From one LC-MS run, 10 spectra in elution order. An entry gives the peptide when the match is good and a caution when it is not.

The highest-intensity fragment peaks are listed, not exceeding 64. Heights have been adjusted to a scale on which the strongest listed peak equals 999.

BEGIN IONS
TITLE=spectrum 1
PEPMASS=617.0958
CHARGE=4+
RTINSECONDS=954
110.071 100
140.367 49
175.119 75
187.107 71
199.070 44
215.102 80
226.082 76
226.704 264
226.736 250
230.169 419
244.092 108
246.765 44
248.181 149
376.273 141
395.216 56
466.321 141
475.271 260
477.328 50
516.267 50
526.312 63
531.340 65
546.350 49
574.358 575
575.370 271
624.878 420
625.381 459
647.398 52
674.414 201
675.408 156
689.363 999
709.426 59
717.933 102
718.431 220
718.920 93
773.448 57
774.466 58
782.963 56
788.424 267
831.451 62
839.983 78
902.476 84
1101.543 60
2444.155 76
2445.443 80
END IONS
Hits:
- [TMT6plex]-SSAVDVNESVTSEK[TMT6plex]PTK[TMT6plex] (99%)
Molecular formula: C97[13C]12H184N23[15N]3O37; Calculated monoisotopic mass: 2464.3629 Da; Share of listed intensity explained: 57%; Order not fixed by the main ion series: S1-A3, V4-D5, T11-E13, K14-P15
Ions assigned:
187.107  internal SV
215.102  internal VD
226.082  internal NE-H2O
230.169  intact tag
244.092  internal NE
376.273  y1
466.321  y4(2+)
475.271  b3
477.328  y2
624.878  y7(2+)
625.381  y7(2+) 13C
674.414  y8(2+)
689.363  b5
709.426  y9-NH3(2+)
717.933  y9(2+)
773.448  y10-H2O(2+)
788.424  b6
902.476  b7
1101.543  b9-NH3

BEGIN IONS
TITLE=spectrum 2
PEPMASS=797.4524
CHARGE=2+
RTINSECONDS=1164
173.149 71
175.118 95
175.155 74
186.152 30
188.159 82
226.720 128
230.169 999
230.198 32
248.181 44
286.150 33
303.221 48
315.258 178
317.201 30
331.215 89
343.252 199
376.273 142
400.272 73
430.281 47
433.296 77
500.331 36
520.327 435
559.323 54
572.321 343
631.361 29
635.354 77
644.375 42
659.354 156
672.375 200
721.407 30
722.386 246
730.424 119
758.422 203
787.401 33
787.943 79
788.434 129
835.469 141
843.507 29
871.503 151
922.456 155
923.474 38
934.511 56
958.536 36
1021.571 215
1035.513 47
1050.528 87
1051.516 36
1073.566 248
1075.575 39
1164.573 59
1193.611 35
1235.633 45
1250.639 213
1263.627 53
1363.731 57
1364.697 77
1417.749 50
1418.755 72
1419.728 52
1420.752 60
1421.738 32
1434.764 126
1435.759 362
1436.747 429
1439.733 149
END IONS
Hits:
- [TMT6plex]-IGGDSVISDSGK[TMT6plex] as its M+1 isotope (90%)
Molecular formula: C62[13C]8H119N15[15N]2O24; Calculated monoisotopic mass: 1591.8823 Da; Share of listed intensity explained: 58%; Order not fixed by the main ion series: G3-D4
Ions assigned:
230.169  intact tag
315.258  a1
343.252  b1
376.273  y1
400.272  b2
433.296  y2
520.327  y3
572.321  b4
631.361  a5
635.354  y4
659.354  b5
722.386  y5
730.424  a6
758.422  b6
787.943  precursor-H2O(2+)
788.434  precursor-NH3(2+)
835.469  y6
843.507  a7
871.503  b7
958.536  b8
1021.571  y8
1073.566  b9
1193.611  y10
1250.639  y11

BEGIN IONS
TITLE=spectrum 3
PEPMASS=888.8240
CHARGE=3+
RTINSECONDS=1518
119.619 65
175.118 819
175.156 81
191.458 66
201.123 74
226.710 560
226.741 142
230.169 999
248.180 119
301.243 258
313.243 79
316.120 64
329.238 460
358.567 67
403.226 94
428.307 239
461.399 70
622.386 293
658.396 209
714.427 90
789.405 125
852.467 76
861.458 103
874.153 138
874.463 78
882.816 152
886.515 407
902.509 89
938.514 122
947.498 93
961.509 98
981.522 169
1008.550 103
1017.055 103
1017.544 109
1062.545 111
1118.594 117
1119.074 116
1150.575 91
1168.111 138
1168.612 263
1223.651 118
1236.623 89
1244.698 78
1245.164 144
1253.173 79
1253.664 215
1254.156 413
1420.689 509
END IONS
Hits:
- [TMT6plex]-VVTELDK[TMT6plex]PSSSTTASAVELDR as its M+1 isotope (90%)
Molecular formula: C108[13C]8H197N27[15N]2O41; Calculated monoisotopic mass: 2662.4431 Da; Share of listed intensity explained: 67%; Order not fixed by the main ion series: T3-E4, L5-D6, P8-S9, V17-E18, L19-D20
Ions assigned:
175.118  y1
201.123  internal VT
230.169  intact tag
301.243  a1
329.238  b1
403.226  y3
428.307  b2
622.386  b7(2+)
658.396  b4
714.427  b9(2+)
789.405  y7
882.816  precursor-NH3(3+)
886.515  b6
902.509  b13(2+)
961.509  y9
981.522  b15(2+)
1008.550  b16-NH3(2+)
1017.055  b16(2+)
1017.544  b16(2+) 13C
1062.545  y10
1118.594  y19(2+)
1168.111  y20(2+)
1168.612  y20(2+) 13C
1236.623  y12
1245.164  b20(2+)
1420.689  y14

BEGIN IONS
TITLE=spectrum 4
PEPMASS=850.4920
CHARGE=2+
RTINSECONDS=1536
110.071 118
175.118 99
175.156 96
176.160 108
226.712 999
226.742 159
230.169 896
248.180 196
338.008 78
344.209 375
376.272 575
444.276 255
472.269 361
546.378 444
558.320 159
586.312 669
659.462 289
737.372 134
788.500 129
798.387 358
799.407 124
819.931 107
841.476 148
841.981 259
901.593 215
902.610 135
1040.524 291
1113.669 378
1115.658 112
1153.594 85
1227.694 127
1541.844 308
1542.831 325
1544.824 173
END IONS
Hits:
- [TMT6plex]-NQNPDLEIGIK[TMT6plex] as its M+1 isotope (99%)
Molecular formula: C69[13C]8H129N17[15N]2O23; Calculated monoisotopic mass: 1697.9718 Da; Share of listed intensity explained: 66%; Order not fixed by the main ion series: P4-D5, G9-I10
Ions assigned:
230.169  intact tag
344.209  b1
376.272  y1
444.276  a2
472.269  b2
546.378  y3
558.320  a3
586.312  b3
659.462  y4
788.500  y5
798.387  b5
841.476  precursor-NH3(2+)
841.981  precursor-NH3(2+) 13C
901.593  y6
902.610  y6 13C
1040.524  b7
1113.669  y8
1153.594  b8
1227.694  y9

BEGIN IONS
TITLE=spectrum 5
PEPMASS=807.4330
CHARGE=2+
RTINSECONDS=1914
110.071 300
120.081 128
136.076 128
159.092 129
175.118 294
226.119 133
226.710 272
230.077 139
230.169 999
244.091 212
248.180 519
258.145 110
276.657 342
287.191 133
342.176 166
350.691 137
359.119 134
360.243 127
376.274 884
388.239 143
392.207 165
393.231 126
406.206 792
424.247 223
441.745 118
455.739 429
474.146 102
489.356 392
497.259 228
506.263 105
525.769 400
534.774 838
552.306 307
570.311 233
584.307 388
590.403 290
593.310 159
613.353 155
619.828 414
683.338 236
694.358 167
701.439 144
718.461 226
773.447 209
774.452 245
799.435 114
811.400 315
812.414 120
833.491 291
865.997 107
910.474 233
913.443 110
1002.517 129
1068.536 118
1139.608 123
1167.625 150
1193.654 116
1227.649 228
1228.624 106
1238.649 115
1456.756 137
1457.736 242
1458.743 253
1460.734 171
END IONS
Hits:
- [TMT6plex]-GTPQWMAPEVLR (90%)
- [TMT6plex]-YAETFPWGGK[TMT6plex] (5%)
More than one sequence is compatible with the scan.
Molecular formula: C70[13C]4H117N18[15N]O19S; Calculated monoisotopic mass: 1612.8598 Da; Share of listed intensity explained: 14%; Order not fixed by the main ion series: P3-Q4, M6-L11
Ions assigned (first sequence):
159.092  imm(W)
175.118  y1
230.169  intact tag
287.191  b1
360.243  a2
388.239  b2
613.353  b4
799.435  b5
913.443  b6-NH3

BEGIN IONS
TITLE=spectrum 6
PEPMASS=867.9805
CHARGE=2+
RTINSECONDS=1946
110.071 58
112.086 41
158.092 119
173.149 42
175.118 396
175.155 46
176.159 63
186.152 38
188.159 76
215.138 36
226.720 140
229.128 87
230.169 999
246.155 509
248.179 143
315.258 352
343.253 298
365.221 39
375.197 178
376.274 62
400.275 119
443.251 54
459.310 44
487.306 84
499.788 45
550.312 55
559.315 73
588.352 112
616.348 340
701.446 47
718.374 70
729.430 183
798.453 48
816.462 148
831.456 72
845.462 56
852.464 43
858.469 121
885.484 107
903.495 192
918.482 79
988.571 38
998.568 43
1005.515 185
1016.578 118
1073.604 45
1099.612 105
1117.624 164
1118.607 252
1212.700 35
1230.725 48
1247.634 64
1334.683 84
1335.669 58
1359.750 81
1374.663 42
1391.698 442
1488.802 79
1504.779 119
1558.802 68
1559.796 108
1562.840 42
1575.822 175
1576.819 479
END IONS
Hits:
- [TMT6plex]-IGSEISSLTLEEAR as its M+1 isotope (90%)
Molecular formula: C71[13C]4H129N18[15N]O27; Calculated monoisotopic mass: 1732.9410 Da; Share of listed intensity explained: 76%; Order not fixed by the main ion series: none
Ions assigned:
112.086  imm(R-NH3)
158.092  y1-NH3
175.118  y1
215.138  internal LT
229.128  y2-NH3
230.169  intact tag
246.155  y2
315.258  a1
343.253  b1
375.197  y3
400.275  b2
459.310  a3
487.306  b3
588.352  a4
616.348  b4
701.446  a5
718.374  y6
729.430  b5
798.453  b6-H2O
816.462  b6
831.456  y7
858.469  precursor-H2O(2+)
885.484  b7-H2O
903.495  b7
918.482  y8
988.571  a8
998.568  b8-H2O
1005.515  y9
1016.578  b8
1099.612  b9-H2O
1117.624  b9
1118.607  y10
1212.700  b10-H2O
1230.725  b10
1247.634  y11
1334.683  y12
1335.669  y12 13C
1359.750  b11
1374.663  y13-NH3
1391.698  y13
1488.802  b12

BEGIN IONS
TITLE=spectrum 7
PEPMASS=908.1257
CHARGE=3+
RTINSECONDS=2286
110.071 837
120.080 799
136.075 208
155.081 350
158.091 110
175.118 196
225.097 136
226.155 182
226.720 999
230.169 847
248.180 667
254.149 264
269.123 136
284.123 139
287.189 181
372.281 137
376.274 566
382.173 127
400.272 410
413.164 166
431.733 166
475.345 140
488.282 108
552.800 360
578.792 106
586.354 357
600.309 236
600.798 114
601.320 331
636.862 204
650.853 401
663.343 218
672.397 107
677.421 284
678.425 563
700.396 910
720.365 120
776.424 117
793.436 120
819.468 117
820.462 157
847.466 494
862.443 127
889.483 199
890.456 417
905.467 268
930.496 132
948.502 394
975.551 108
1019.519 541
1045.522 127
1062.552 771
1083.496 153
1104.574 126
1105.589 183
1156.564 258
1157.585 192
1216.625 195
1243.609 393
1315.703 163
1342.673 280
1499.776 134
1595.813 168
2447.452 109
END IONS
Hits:
- [TMT6plex]-GIWNFTNPGVVSHNEILEM[Oxidation]YR as its M+1 isotope (99%)
Molecular formula: C120[13C]4H186N31[15N]O35S; Calculated monoisotopic mass: 2720.3584 Da; Share of listed intensity explained: 57%; Taxon: Arabidopsis thaliana; Order not fixed by the main ion series: P8-G9, V11-H13, N14-Y20
Ions assigned:
110.071  imm(H)
120.080  imm(F)
136.075  imm(Y)
158.091  y1-NH3
175.118  y1
230.169  intact tag
254.149  internal PGV
269.123  internal NPG
287.189  b1
372.281  a2
400.272  b2
586.354  b3
663.343  y5-CH4SO
672.397  a4
700.396  b4
776.424  y6-CH4SO
819.468  a5
820.462  a5 13C
847.466  b5
905.467  y7-CH4SO
930.496  b6-H2O
948.502  b6
1019.519  y8-CH4SO
1045.522  b7-NH3
1062.552  b7
1083.496  y8
1156.564  y9-CH4SO
1157.585  y9-CH4SO 13C
1216.625  b9
1243.609  y10-CH4SO
1315.703  b10
1342.673  y11-CH4SO
1595.813  y14-CH4SO

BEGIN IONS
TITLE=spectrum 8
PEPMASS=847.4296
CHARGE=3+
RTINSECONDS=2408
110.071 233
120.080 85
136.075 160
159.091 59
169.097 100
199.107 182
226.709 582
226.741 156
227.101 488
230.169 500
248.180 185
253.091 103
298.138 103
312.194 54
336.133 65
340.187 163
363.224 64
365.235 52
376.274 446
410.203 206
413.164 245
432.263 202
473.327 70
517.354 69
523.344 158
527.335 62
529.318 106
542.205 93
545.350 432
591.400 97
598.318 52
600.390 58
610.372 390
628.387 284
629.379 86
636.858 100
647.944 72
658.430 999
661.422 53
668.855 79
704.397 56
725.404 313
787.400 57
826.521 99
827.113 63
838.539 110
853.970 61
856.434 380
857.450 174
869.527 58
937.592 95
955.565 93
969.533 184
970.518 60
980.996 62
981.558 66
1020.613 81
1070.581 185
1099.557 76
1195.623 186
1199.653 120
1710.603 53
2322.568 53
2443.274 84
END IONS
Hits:
- [TMT6plex]-TTILPAEEEMPEIMDSFK[TMT6plex] as its M+1 isotope (90%)
Molecular formula: C107[13C]8H185N21[15N]2O36S2; Calculated monoisotopic mass: 2538.3003 Da; Share of listed intensity explained: 56%; Order not fixed by the main ion series: T1-T2, P5-A6, E8-M10, P11-E12
Ions assigned:
120.080  imm(F)
169.097  internal PA
199.107  internal PE-CO
227.101  internal PE
230.169  intact tag
298.138  internal PAE
340.187  internal PEI
376.274  y1
432.263  b2
517.354  a3
523.344  y2
527.335  b3-H2O
545.350  b3
598.318  y8(2+)
610.372  y3
658.430  b4
725.404  y4
826.521  b6
856.434  y5
857.450  y5 13C
955.565  b7
969.533  y6
1195.623  y8

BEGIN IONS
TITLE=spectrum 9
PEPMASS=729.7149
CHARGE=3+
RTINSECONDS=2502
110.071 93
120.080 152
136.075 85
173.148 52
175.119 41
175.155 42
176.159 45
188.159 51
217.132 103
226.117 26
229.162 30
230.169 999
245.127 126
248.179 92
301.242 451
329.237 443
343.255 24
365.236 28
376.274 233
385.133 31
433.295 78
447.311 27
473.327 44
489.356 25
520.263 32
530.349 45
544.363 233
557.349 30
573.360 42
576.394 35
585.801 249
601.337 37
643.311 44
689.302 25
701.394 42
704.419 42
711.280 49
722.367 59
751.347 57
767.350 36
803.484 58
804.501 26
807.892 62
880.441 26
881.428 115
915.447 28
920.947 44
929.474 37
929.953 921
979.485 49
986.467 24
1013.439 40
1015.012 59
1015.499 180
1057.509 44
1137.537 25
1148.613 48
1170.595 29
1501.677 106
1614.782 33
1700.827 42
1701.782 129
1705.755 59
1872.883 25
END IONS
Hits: none found

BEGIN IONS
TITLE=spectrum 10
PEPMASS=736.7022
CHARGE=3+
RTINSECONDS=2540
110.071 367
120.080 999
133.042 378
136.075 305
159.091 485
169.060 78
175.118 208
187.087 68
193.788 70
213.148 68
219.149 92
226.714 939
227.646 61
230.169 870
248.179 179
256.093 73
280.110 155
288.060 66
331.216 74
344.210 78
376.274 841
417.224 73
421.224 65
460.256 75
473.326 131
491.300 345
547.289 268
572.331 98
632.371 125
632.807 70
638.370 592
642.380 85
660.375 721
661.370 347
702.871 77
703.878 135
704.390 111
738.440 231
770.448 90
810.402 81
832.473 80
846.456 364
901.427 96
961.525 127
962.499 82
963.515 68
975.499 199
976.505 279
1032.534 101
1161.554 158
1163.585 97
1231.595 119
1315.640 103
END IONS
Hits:
- [TMT6plex]-TESLWEGEC[Carbamidomethyl]FVFDK[TMT6plex] as its M+3 isotope (99%)
Molecular formula: C95[13C]8H151N19[15N]2O30S; Calculated monoisotopic mass: 2204.0866 Da; Share of listed intensity explained: 59%; Order not fixed by the main ion series: G7-E8, C9-V11
Ions assigned:
120.080  imm(F)
133.042  imm(C(cam))
159.091  imm(W)
230.169  intact tag
331.216  b1
376.274  y1
460.256  b2
491.300  y2
547.289  b3
632.371  a4
638.370  y3
660.375  b4
661.370  b4 13C
846.456  b5
975.499  b6
976.505  b6 13C
1161.554  b8

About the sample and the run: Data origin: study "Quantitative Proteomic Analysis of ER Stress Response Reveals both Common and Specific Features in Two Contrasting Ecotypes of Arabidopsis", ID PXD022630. Derived from Arabidopsis thaliana. Experimental condition: material: whole seedlings. The protein sample was treated with trypsin for digestion. Spectra were recorded on Q Exactive using HCD fragmentation.